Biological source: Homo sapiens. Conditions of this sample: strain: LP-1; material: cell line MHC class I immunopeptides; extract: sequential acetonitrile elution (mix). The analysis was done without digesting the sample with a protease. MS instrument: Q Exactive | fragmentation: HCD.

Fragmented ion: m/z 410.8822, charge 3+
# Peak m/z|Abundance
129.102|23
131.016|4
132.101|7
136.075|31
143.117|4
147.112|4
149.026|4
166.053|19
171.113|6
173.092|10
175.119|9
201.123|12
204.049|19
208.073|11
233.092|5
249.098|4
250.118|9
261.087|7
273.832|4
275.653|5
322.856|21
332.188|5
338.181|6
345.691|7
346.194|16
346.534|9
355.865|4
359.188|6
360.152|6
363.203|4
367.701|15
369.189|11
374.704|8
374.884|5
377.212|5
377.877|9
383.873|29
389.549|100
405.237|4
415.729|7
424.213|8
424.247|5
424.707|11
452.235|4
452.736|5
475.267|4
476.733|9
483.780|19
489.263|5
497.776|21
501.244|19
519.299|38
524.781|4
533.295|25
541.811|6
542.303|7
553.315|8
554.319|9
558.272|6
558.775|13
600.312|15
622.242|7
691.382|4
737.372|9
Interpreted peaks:
ion	m/z
y1 +M[+15.9949]	166.053
b5²⁺	367.701
b6²⁺ +I	424.247
b7²⁺ +F	497.776
b8²⁺ +A	533.295
y2-CH4SO	173.092
b3-NH3	424.213
b5-NH3²⁺	359.188
b6-NH3²⁺	415.729
b7-NH3²⁺	489.263
b8-NH3²⁺	524.781
p-CH4SO³⁺	389.549
Putative peptide: HRFHRIFAM[+15.9949]
How sure: very strong
Lower-ranked matches: none
Mods: oxidation on M9
Formula: C56H83N19O11S
Calculated monoisotopic mass: 1229.6240 Da
Error: +0.6 ppm
Bonds covered: 4 of 8
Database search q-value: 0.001
Protein: Ubiquitin carboxyl-terminal hydrolase 15 (USP15, Q9Y4E8)
Protein positions: 528-536
Measured neutral mass: 1229.625 Da
Order taken from the database: H1-R5